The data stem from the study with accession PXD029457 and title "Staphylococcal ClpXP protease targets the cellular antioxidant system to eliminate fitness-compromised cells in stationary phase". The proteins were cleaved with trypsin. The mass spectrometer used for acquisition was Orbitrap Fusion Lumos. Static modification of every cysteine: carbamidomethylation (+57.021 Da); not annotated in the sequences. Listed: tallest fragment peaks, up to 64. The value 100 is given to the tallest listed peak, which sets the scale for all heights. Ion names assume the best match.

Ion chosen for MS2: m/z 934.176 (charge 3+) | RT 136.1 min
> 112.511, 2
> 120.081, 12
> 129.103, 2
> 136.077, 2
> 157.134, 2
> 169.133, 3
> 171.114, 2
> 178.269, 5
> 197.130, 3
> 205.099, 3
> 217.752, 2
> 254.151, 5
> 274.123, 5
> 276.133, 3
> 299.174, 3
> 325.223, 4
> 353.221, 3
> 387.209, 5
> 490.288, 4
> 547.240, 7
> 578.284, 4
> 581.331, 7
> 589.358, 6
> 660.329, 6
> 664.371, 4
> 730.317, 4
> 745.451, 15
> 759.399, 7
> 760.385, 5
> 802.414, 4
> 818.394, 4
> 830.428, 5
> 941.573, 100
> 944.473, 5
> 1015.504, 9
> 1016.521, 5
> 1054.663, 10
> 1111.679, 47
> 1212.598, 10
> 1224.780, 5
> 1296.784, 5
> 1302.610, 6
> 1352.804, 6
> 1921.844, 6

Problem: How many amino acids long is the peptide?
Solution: Residue count: 29.

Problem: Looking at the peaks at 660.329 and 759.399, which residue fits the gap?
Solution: The difference is 99.070, which corresponds to valine (V), residue mass 99.068.

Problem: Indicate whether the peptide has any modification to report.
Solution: Negative.

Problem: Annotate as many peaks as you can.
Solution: 120.081 is imm(F); 129.103 is y1-H2O; 169.133 is PV-CO internal; 171.114 is VA internal; 197.130 is PV internal; 205.099 is FG internal; 254.151 is PVG internal; 274.123 is b3; 299.174 is GAIG internal; 353.221 is PVGV internal; 387.209 is b4; 490.288 is y4; 547.240 is b5; 581.331 is PVGVVE internal; 589.358 is y5; 660.329 is b6; 745.451 is y7; 759.399 is b7; 830.428 is b8; 941.573 is y9; 944.473 is b9; 1015.504 is b10; 1054.663 is y10; 1111.679 is y11; 1212.598 is b13-H2O; 1224.780 is y12; 1352.804 is y14

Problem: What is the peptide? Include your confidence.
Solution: AAMLCLVANAASGAFGAIGIPVGVVETLK (0.99)

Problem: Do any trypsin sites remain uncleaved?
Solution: Zero.

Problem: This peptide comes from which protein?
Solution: L-lactate permease (lctP_1, A0AAE3D4Q4), residues 154 to 182 (not unique: other genes encoding it, 6).